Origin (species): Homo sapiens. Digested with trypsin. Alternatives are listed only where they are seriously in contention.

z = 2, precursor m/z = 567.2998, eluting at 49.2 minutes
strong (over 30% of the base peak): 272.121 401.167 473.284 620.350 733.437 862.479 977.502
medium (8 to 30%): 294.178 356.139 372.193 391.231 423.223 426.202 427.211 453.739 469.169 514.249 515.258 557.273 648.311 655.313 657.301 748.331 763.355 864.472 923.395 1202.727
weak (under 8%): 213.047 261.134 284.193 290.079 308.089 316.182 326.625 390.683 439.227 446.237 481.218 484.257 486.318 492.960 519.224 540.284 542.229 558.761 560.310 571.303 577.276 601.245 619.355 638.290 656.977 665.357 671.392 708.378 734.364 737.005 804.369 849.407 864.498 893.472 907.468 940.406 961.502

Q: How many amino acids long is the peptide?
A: A total of 9 residues.

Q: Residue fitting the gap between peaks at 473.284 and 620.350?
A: Peak-to-peak difference 147.066; matches phenylalanine (F), residue mass 147.068.

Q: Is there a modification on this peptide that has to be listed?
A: Yes, the peptide bears carbamidomethylation on the N-terminus.

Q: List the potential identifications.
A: [Carbamidomethyl]-VDEIFGQLR
How sure: 0.90

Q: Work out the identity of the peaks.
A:
m/z 272.12: b(2)
m/z 401.17: b(3)
m/z 423.22: y(7)-NH3++
m/z 446.24: internal IFGQ
m/z 473.28: y(4)
m/z 514.25: b(4)
m/z 620.35: y(5)
m/z 733.44: y(6)
m/z 862.48: y(7)
m/z 977.50: y(8)

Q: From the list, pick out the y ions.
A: y4, y5, y6, y7 and y8.